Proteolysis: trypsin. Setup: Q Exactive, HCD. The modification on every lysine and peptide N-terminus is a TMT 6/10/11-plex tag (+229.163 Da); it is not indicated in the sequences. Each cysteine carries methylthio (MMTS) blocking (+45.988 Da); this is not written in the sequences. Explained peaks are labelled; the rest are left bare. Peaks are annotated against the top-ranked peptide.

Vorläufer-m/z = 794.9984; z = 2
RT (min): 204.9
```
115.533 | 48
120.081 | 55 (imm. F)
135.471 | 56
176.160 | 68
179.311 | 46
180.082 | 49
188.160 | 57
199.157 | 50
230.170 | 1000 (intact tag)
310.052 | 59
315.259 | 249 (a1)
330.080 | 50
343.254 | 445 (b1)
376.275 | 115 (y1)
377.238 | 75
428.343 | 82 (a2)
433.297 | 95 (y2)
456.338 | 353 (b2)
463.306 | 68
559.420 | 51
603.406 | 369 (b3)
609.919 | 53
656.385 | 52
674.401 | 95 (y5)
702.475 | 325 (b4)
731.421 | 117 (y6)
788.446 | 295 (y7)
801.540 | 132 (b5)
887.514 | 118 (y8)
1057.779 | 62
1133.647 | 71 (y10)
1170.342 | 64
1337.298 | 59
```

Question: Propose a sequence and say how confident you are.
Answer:
#1 IIFVVGGPGSGK [high]

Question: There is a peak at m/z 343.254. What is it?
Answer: The signal at m/z 343.254 corresponds to b1, namely the first residue (I), charge 1+.